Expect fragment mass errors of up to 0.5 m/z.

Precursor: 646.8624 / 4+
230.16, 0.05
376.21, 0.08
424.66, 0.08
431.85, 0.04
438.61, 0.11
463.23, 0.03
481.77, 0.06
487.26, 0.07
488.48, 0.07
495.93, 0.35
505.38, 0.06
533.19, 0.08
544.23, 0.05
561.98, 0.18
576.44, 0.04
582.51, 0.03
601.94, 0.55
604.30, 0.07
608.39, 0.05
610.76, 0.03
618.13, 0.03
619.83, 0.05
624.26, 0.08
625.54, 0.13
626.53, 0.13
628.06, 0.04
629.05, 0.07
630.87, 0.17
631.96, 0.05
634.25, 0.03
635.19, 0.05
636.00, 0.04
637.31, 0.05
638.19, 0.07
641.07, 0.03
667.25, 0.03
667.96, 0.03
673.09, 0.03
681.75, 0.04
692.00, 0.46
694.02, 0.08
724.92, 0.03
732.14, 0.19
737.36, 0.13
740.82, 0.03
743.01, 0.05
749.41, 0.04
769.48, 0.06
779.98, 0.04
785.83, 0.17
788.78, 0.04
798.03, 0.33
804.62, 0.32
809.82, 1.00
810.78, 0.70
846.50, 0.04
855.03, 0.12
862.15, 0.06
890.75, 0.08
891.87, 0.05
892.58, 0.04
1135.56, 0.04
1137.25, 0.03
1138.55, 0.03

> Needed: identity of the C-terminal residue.
K, lysine.

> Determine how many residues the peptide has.
Length: 13 residues.

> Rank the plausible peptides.
[TMT6plex]-C[Carbamidomethyl]K[TMT6plex]ENPDMEFLK[TMT6plex]EK[TMT6plex]
Reliability: very high
Next best: none

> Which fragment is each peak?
{"376.21": "y1", "505.38": "y2", "561.98": "y5(2+)", "626.53": "y6(2+)", "692.00": "y7(2+)", "749.41": "y8(2+)", "798.03": "y9(2+)", "855.03": "y10(2+)", "438.61": "b3(2+)", "495.93": "b4(2+)", "601.94": "b6(2+)", "732.14": "b8(2+)", "862.15": "b10(2+)", "694.02": "b11(3+)", "737.36": "b12(3+)"}